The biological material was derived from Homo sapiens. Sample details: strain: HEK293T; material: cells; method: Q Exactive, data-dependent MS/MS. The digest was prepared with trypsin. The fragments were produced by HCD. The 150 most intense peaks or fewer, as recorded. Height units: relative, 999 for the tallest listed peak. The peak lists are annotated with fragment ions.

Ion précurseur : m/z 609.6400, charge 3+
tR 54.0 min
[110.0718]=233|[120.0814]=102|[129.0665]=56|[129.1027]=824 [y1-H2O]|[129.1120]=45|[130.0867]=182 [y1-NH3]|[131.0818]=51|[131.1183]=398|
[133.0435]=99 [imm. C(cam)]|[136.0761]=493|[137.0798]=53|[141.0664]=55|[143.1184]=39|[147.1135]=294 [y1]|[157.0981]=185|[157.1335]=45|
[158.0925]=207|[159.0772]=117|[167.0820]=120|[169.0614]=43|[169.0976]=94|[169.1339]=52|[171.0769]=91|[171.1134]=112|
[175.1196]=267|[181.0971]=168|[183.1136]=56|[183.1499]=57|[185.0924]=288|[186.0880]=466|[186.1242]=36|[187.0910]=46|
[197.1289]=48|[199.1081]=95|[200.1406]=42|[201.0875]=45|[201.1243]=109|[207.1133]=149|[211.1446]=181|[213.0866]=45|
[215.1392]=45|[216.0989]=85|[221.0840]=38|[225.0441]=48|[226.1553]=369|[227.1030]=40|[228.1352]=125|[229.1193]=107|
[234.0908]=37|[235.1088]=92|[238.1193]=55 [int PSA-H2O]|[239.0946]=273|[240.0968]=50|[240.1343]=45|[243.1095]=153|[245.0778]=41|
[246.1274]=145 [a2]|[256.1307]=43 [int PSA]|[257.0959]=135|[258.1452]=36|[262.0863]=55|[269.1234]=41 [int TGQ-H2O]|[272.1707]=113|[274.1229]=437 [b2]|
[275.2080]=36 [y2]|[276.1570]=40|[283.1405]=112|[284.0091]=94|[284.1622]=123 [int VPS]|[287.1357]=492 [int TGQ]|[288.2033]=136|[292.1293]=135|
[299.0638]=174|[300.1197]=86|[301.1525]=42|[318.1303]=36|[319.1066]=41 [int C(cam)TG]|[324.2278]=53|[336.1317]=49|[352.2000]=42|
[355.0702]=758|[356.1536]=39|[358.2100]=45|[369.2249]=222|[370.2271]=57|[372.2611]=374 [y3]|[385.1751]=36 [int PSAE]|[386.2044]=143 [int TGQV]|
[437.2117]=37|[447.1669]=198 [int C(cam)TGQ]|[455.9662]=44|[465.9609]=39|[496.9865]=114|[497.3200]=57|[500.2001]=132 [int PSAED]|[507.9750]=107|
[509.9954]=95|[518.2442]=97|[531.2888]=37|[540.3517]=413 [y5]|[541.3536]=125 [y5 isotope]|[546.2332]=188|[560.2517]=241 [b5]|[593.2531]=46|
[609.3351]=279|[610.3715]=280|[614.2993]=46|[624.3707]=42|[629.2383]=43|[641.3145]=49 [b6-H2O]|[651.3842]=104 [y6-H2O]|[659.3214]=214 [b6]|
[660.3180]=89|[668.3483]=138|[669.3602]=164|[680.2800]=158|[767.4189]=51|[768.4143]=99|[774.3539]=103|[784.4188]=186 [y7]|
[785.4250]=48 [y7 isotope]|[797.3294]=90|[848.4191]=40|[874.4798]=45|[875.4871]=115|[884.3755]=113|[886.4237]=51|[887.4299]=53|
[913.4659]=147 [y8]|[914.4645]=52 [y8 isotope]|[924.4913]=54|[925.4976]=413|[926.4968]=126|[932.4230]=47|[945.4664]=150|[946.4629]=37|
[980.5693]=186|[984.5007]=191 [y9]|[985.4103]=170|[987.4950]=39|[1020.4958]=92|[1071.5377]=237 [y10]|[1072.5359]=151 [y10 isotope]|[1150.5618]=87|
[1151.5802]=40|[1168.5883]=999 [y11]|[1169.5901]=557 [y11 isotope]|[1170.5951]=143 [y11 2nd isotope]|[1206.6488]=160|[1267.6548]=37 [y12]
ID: IC(cam)TGQVPSAEDEPAPKK
Probability: 0.99
Alternative assignments: none close
Modifications: carbamidomethylation on C2
Molecular formula: C77H127N21O28S
Share of listed intensity explained: 37%
Bonds covered: 11 of 16
Source protein: Death-inducer obliterator 1 (DIDO1, Q9BTC0)
Residues: 855-871
Measured neutral mass: 1825.898 Da
Order taken from the database: I1-C2, T3-Q5, D11-E12, P13-A14